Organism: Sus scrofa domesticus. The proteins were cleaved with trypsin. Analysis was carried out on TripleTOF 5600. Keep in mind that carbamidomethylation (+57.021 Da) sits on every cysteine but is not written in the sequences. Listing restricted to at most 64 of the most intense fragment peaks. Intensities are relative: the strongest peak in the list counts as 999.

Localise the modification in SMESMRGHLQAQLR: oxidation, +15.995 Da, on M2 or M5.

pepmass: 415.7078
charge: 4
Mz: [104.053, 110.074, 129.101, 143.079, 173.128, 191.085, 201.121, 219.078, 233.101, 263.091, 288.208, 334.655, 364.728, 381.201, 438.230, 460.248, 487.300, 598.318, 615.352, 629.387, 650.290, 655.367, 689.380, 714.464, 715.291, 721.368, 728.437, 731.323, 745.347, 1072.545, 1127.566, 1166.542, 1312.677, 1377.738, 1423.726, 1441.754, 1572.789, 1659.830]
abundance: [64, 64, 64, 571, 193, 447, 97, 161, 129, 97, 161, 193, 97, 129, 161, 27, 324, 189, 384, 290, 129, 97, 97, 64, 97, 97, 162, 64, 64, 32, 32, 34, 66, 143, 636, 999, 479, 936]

Modification at M5 explains b2 at 219.078, y11³⁺ at 438.230 and y12 at 1441.754; modification at M2 does not. It is on M5, making the peptide SMESM[+15.9949]RGHLQAQLR.

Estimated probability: 0.99
Fragment ions: Imm-M = 104.053; a2 = 191.085; b2 = 219.078; y2 = 288.208; y6²⁺ = 364.728; y11³⁺ = 438.230; y4 = 487.300; y5 = 615.352; y12²⁺ = 721.368; y6 = 728.437; y11 = 1312.677; y12-CH4SO = 1377.738; y12-H2O = 1423.726; y12 = 1441.754; y13 = 1572.789